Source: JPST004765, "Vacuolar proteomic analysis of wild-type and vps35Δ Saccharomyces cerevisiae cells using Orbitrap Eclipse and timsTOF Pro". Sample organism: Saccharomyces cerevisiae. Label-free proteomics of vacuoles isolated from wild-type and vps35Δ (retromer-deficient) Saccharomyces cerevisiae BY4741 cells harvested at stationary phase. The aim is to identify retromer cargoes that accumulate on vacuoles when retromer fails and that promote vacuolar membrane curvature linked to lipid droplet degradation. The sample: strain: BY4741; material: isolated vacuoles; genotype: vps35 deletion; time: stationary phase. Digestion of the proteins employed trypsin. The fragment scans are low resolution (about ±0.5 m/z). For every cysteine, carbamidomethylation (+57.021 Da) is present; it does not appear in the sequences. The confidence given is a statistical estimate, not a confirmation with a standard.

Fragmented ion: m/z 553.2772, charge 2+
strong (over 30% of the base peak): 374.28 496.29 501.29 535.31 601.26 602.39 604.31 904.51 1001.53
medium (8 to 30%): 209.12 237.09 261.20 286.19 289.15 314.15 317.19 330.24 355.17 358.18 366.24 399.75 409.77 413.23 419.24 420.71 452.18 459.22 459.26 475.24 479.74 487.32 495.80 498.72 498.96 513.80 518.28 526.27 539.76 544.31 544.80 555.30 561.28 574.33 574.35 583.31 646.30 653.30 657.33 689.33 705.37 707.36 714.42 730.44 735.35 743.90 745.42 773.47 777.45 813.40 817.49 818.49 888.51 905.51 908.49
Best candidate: NSSSQDLLNK
Assignment confidence: very high
Lower-ranked matches: none found
Chemical formula: C44H76N14O19
Precursor error: -1.1 ppm
Matched intensity: 30%
Bond coverage: 7 of 9
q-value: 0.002
Organism: Saccharomyces cerevisiae
Precursor neutral mass: 1104.540 Da
Matched peaks: 261.20 -> y2 or a3, 289.15 -> b3, 358.18 -> b4-H2O, 374.28 -> y3, 487.32 -> y4, 496.29 -> y9++, 544.31 -> precursor-H2O++, 601.26 -> b6-H2O, 602.39 -> y5, 714.42 -> b7-H2O, 730.44 -> y6, 817.49 -> y7, 904.51 -> y8, 905.51 -> y8 M+1